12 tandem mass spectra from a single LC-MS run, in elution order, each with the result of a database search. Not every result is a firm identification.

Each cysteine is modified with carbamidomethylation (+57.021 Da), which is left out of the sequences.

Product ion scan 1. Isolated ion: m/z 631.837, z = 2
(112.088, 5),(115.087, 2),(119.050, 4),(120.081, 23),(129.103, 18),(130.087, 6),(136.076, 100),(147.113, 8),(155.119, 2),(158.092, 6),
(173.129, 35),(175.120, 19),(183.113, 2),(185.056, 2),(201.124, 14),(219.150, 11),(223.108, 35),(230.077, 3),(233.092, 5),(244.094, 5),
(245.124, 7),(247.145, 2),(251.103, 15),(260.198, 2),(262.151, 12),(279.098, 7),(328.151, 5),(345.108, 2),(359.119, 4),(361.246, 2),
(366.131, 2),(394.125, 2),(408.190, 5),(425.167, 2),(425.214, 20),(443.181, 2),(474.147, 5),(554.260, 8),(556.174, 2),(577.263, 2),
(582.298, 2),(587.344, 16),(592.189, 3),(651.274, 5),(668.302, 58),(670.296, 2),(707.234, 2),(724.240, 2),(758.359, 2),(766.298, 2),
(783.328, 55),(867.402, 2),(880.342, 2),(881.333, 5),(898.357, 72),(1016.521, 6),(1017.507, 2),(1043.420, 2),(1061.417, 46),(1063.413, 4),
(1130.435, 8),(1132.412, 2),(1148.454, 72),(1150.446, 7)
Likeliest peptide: VFGEKDPETLK
Probability correct: 0.90
Assigned peaks:
* 120.081 = imm F
* 129.103 = y1-H2O
* 130.087 = y1-NH3
* 147.113 = y1
* 219.150 = a2
* 247.145 = b2
* 260.198 = y2
* 361.246 = y3
* 582.298 = y10(2+)
* 587.344 = y5
* 1016.521 = y9

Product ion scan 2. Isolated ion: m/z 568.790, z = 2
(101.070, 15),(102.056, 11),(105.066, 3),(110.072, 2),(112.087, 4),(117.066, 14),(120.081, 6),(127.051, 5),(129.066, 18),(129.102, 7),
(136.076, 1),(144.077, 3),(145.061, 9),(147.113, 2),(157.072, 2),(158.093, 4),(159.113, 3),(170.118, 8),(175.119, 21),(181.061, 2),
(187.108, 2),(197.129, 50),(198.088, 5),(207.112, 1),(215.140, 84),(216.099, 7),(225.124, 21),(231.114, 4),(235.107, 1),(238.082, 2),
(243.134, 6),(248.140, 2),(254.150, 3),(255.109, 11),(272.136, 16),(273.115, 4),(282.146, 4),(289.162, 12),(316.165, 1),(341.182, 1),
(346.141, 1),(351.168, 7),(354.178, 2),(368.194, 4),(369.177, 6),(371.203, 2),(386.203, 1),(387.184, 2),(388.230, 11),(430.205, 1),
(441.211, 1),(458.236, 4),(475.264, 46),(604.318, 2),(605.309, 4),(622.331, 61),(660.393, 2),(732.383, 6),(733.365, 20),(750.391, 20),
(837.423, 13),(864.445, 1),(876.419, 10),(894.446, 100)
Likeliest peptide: EIGSQFSVNR
Probability correct: 0.99
Assigned peaks:
* 101.070 = imm Q
* 102.056 = a1
* 112.087 = imm R-NH3
* 117.066 = internal-GS-CO
* 120.081 = imm F
* 127.051 = internal-GS-H2O
* 145.061 = internal-GS
* 158.093 = y1-NH3
* 159.113 = internal-SV-CO
* 175.119 = y1
* 187.108 = internal-SV
* 198.088 = internal-SQ-H2O
* 207.112 = internal-FS-CO
* 215.140 = a2
* 216.099 = internal-SQ
* 225.124 = b2-H2O
* 235.107 = internal-FS
* 243.134 = b2
* 272.136 = y2-NH3
* 282.146 = b3-H2O
* 289.162 = y2
* 369.177 = b4-H2O
* 371.203 = y3-NH3
* 386.203 = internal-IGSQ
* 387.184 = b4
* 388.230 = y3
* 458.236 = y4-NH3
* 475.264 = y4
* 604.318 = y5-H2O
* 605.309 = y5-NH3
* 622.331 = y5
* 732.383 = y6-H2O
* 733.365 = y6-NH3
* 750.391 = y6
* 837.423 = y7
* 894.446 = y8

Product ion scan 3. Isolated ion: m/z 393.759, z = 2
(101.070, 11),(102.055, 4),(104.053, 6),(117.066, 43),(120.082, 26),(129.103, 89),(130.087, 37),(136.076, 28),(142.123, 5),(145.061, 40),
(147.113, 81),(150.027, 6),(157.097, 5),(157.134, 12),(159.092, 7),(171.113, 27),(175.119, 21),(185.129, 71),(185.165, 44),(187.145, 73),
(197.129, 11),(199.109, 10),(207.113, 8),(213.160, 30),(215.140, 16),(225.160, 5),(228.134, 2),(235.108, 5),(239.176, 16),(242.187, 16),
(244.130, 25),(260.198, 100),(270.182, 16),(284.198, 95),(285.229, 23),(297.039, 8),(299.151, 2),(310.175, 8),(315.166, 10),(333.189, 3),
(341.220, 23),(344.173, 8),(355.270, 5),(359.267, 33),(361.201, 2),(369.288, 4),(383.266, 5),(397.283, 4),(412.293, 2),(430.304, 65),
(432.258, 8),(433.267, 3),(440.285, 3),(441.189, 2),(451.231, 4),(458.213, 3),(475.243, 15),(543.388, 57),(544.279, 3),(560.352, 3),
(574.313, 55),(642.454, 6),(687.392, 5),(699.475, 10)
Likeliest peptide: SGVIAVLK
Probability correct: 0.99
Assigned peaks:
* 117.066 = a2
* 129.103 = y1-H2O
* 130.087 = y1-NH3
* 145.061 = b2
* 147.113 = y1
* 242.187 = y2-H2O
* 244.130 = b3
* 260.198 = y2
* 270.182 = internal-GVI
* 284.198 = internal-VIA
* 341.220 = internal-GVIA
* 359.267 = y3
* 383.266 = internal-VIAV
* 397.283 = internal-IAVL
* 412.293 = y4-H2O
* 430.304 = y4
* 543.388 = y5
* 642.454 = y6
* 699.475 = y7

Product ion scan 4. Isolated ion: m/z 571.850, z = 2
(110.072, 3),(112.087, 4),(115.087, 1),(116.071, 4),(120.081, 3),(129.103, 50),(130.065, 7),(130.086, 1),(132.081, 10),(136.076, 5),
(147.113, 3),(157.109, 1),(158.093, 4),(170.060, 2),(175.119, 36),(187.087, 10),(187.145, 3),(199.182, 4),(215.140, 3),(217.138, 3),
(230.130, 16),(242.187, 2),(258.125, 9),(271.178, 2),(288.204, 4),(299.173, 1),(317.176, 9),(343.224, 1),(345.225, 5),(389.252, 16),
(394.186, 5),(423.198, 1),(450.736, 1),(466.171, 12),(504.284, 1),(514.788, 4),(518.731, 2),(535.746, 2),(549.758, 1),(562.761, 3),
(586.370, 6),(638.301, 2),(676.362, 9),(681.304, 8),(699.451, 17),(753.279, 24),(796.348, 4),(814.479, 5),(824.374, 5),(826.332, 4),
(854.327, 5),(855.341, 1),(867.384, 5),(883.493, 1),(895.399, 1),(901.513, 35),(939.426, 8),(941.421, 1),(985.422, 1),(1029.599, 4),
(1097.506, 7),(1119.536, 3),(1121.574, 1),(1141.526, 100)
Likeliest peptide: LKSDLGQILR
Probability correct: 0.99
Assigned peaks:
* 112.087 = imm R-NH3
* 157.109 = y1-H2O
* 158.093 = y1-NH3
* 175.119 = y1
* 242.187 = b2
* 271.178 = y2-NH3
* 288.204 = y2
* 299.173 = internal-LGQ
* 586.370 = y5
* 699.451 = y6
* 814.479 = y7
* 883.493 = y8-H2O
* 901.513 = y8
* 1029.599 = y9

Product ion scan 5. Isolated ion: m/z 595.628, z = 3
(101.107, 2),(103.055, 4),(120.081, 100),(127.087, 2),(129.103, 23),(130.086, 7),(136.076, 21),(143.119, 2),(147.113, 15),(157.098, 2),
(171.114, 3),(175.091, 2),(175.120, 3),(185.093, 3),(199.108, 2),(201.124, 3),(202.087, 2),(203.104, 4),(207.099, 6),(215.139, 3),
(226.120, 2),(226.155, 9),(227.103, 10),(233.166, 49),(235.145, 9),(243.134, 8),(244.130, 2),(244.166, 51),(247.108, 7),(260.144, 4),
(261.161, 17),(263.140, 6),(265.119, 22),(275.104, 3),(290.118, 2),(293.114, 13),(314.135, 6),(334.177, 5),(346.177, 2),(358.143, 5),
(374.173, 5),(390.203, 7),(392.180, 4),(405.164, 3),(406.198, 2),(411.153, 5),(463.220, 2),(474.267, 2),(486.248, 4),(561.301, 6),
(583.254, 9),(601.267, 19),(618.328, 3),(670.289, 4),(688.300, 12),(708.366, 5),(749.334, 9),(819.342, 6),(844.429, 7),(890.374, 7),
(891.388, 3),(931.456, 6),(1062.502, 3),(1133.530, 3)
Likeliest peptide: FLEYVAMSPEMKDPK
Probability correct: 0.99
Assigned peaks:
* 101.107 = imm K
* 120.081 = imm F
* 129.103 = y1-H2O
* 130.086 = y1-NH3
* 136.076 = imm Y
* 143.119 = internal-VA-CO
* 147.113 = y1
* 157.098 = internal-SP-CO
* 171.114 = internal-VA
* 185.093 = internal-SP
* 199.108 = internal-PE-CO
* 215.139 = internal-LE-CO
* 226.155 = y2-H2O
* 227.103 = internal-PE
* 233.166 = a2
* 235.145 = y4-H2O(2+)
* 243.134 = internal-LE
* 244.130 = internal-KD
* 244.166 = y2
* 260.144 = internal-MK
* 261.161 = b2
* 263.140 = internal-YV
* 265.119 = internal-EY-CO
* 275.104 = internal-EY-H2O
* 290.118 = internal-AMS
* 293.114 = internal-EY
* 314.135 = internal-SPE
* 334.177 = internal-YVA
* 358.143 = internal-PEM
* 374.173 = internal-EYV-H2O
* 390.203 = b3
* 392.180 = internal-EYV
* 406.198 = internal-LEY
* 463.220 = internal-EYVA
* 601.267 = internal-PEMKD
* 618.328 = y5
* 844.429 = y7
* 931.456 = y8
* 1062.502 = y9
* 1133.530 = y10

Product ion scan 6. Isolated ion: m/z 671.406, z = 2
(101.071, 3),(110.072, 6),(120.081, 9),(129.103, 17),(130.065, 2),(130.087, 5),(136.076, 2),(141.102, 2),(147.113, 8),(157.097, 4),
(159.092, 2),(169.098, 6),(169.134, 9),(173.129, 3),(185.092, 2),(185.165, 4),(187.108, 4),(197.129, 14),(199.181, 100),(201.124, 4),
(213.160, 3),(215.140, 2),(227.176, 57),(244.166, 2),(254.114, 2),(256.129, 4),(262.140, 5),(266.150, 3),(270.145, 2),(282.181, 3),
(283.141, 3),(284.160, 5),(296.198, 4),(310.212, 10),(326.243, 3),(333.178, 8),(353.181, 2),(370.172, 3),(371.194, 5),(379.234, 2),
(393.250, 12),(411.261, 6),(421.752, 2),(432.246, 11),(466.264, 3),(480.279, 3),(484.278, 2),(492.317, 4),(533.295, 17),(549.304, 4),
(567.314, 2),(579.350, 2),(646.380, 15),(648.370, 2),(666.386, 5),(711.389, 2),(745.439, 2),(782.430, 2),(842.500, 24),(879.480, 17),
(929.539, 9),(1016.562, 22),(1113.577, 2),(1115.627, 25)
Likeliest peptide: IIVSSPVLTVADK
Probability correct: 0.99
Assigned peaks:
* 129.103 = y1-H2O
* 130.087 = y1-NH3
* 147.113 = y1
* 169.098 = internal-VS-H2O
* 169.134 = internal-PV-CO
* 173.129 = internal-TV-CO
* 185.092 = internal-SP
* 185.165 = internal-IV-CO
* 187.108 = internal-VS
* 197.129 = internal-PV
* 199.181 = a2
* 201.124 = internal-TV
* 213.160 = internal-IV
* 215.140 = internal-LT
* 227.176 = b2
* 262.140 = y2
* 266.150 = internal-SPV-H2O
* 284.160 = internal-SPV
* 310.212 = internal-PVL
* 326.243 = b3
* 333.178 = y3
* 371.194 = internal-VSSP
* 411.261 = internal-PVLT
* 421.752 = y8(2+)
* 432.246 = y4
* 533.295 = y5
* 579.350 = b6-H2O
* 646.380 = y6
* 745.439 = y7
* 842.500 = y8
* 929.539 = y9
* 1016.562 = y10
* 1115.627 = y11
Probable co-eluting peptide: VGLNFSPGQSFPASQAHLR (3+), giving b2 157.097, y6 711.389, y7 782.430, y8 879.480, y10 1113.577

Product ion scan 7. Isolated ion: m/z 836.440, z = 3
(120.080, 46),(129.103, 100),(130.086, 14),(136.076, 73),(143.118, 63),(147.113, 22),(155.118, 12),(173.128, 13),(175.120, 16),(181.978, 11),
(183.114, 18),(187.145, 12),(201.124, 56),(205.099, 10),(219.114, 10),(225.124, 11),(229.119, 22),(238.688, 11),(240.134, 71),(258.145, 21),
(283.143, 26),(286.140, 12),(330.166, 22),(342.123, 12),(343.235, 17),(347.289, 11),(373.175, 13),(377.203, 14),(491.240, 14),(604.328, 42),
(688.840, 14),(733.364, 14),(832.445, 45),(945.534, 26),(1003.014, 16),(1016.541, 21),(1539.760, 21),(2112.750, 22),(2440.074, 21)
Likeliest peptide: LSGIDIAGNKGYSNTAIVELNTEK
Probability correct: 0.90
Assigned peaks:
* 129.103 = y1-H2O
* 130.086 = y1-NH3
* 136.076 = imm Y
* 147.113 = y1
* 173.128 = a2
* 183.114 = b2-H2O
* 201.124 = b2
* 229.119 = internal-ID
* 240.134 = b3-H2O
* 258.145 = b3
* 286.140 = internal-GID
* 377.203 = y3
* 491.240 = y4
* 604.328 = y5
* 733.364 = y6
* 832.445 = y7
* 945.534 = y8
* 1003.014 = y19-NH3(2+)

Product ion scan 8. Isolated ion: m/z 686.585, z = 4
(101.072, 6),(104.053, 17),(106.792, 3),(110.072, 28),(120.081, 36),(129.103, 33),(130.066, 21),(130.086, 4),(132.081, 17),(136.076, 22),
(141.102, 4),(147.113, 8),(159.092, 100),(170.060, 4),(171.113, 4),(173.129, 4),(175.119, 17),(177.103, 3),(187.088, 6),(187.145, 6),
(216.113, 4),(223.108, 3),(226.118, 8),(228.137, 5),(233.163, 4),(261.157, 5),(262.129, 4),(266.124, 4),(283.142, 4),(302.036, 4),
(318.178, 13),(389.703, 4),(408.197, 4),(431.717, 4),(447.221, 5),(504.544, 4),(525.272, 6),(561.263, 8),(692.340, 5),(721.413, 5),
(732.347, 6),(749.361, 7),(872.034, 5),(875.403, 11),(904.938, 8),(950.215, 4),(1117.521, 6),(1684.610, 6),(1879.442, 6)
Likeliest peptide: MNKDFLWGGAVAAHQLEGAWNEGNK
Probability correct: 0.90
Assigned peaks:
* 101.072 = imm Q
* 104.053 = imm M
* 110.072 = imm H
* 120.081 = imm F
* 129.103 = y1-H2O
* 130.086 = y1-NH3
* 147.113 = y1
* 159.092 = imm W
* 171.113 = internal-AV
* 261.157 = y2
* 266.124 = internal-HQ
* 318.178 = y3
* 408.197 = internal-AAHQ
* 447.221 = y4
* 561.263 = y5
* 732.347 = b6-NH3
* 749.361 = b6
* 875.403 = y8
* 904.938 = y18(2+)
* 1117.521 = y10

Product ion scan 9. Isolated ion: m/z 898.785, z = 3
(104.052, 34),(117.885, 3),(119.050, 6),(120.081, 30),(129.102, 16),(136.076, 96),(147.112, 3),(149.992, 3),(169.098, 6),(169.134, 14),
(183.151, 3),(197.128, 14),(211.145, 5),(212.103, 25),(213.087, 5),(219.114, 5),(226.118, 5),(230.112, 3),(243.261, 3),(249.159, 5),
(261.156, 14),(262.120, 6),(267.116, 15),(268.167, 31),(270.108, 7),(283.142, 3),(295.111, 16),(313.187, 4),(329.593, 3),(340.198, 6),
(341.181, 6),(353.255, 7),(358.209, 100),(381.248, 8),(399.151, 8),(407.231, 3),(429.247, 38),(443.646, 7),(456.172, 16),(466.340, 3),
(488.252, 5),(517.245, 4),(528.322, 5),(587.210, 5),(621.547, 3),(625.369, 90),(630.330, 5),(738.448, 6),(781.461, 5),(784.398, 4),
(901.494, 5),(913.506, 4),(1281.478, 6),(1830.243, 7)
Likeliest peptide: GTFNPLGLIGPDADMYMYIPVAPNK
Probability correct: 0.90
Assigned peaks:
* 104.052 = imm M
* 120.081 = imm F
* 129.102 = y1-H2O
* 136.076 = imm Y
* 147.112 = y1
* 169.098 = internal-AP
* 169.134 = internal-PV-CO
* 183.151 = internal-PL-CO
* 197.128 = internal-PV
* 211.145 = internal-PL
* 212.103 = internal-NP
* 213.087 = internal-PD
* 261.156 = y2
* 262.120 = internal-FN
* 267.116 = internal-MY-CO
* 268.167 = internal-PLG
* 270.108 = internal-GPD
* 283.142 = internal-APN
* 295.111 = internal-MY
* 313.187 = y6(2+)
* 340.198 = y3-H2O
* 341.181 = y3-NH3
* 358.209 = y3
* 381.248 = internal-PLGL
* 399.151 = internal-PDAD
* 429.247 = y4
* 517.245 = b5
* 528.322 = y5
* 625.369 = y6
* 630.330 = b6
* 738.448 = y7
* 913.506 = b9

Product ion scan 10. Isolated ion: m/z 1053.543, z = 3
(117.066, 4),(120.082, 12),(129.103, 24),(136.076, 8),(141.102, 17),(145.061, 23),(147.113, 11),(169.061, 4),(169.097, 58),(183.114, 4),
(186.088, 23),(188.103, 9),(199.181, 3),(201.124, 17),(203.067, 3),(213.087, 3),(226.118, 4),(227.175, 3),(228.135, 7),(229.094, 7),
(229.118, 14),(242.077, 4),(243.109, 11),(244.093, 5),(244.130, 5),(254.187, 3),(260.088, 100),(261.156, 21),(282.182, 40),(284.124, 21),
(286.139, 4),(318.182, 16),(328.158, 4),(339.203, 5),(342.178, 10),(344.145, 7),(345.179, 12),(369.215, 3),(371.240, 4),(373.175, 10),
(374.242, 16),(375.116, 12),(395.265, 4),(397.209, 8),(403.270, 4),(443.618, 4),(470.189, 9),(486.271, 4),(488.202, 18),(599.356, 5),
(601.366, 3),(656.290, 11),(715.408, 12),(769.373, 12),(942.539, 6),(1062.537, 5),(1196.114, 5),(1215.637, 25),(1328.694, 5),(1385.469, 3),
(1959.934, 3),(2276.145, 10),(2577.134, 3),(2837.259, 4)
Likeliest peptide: SGDLDPAIIGFIMNEEKISADQVNNILNK
Probability correct: 0.99
Assigned peaks:
* 117.066 = a2
* 120.082 = imm F
* 129.103 = y1-H2O
* 141.102 = internal-PA-CO
* 145.061 = b2
* 147.113 = y1
* 169.097 = internal-PA
* 183.114 = internal-IS-H2O
* 199.181 = internal-II-CO
* 201.124 = internal-IS
* 213.087 = internal-DP
* 227.175 = internal-II
* 228.135 = internal-QV
* 229.094 = internal-NN
* 229.118 = internal-DL
* 242.077 = b3-H2O
* 244.093 = internal-NE
* 244.130 = y2-NH3
* 260.088 = b3
* 261.156 = y2
* 282.182 = internal-PAI
* 284.124 = internal-DPA
* 286.139 = internal-GDL
* 318.182 = internal-IGF
* 342.178 = internal-QVN
* 344.145 = internal-DLD
* 345.179 = a4
* 373.175 = b4
* 374.242 = y3
* 395.265 = internal-PAII
* 397.209 = internal-LDPA
* 470.189 = b5-H2O
* 488.202 = b5
* 599.356 = internal-PAIIGF
* 601.366 = y5
* 656.290 = b7
* 715.408 = y6
* 769.373 = b8
* 942.539 = y8
* 1215.637 = y11

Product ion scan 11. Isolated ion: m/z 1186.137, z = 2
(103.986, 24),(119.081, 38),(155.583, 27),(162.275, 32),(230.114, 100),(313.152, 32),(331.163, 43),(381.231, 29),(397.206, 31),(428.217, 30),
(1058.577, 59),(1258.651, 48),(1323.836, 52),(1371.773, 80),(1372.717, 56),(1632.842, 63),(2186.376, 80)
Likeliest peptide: TQTEINDVVIAEALNQMIAGIK
Probability correct: 0.60
Assigned peaks:
* 230.114 = b2
* 313.152 = b3-H2O
* 331.163 = b3
* 428.217 = internal-NDVV
* 1371.773 = y13

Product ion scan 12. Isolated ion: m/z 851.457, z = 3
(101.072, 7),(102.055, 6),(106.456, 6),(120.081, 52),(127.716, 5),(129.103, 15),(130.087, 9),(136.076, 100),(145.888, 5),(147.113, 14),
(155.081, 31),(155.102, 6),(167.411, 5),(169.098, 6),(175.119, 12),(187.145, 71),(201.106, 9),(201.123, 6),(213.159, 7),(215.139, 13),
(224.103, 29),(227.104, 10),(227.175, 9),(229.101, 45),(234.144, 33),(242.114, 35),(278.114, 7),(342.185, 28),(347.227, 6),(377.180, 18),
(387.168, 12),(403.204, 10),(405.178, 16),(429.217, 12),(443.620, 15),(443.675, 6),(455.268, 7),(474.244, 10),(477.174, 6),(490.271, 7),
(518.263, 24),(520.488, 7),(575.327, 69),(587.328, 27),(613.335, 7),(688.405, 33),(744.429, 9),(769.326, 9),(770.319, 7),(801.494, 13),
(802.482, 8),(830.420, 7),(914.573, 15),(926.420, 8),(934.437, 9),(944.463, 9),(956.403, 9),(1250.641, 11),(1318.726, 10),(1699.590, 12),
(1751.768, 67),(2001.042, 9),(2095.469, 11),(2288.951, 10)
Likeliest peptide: VYNNGPESFLLPGSYLILPMISK
Probability correct: 0.90
Assigned peaks:
* 102.055 = imm E
* 120.081 = imm F
* 129.103 = y1-H2O
* 130.087 = y1-NH3
* 136.076 = imm Y
* 147.113 = y1
* 224.103 = internal-PGS-H2O
* 234.144 = y2
* 242.114 = internal-PGS
* 342.185 = internal-LPM
* 347.227 = y3
* 377.180 = b3
* 405.178 = internal-PGSY
* 429.217 = internal-PMIS
* 455.268 = internal-ILPM
* 518.263 = internal-PGSYL
* 575.327 = y5
* 688.405 = y6
* 801.494 = y7
* 914.573 = y8
* 1318.726 = y12

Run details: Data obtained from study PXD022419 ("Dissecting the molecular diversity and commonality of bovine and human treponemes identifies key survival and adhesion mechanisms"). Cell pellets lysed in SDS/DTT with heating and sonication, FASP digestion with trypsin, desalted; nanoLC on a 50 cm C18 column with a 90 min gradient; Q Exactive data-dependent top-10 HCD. Sample details: material: cell pellet. For digestion, trypsin was used. The mass spectrometer used for acquisition was Q Exactive.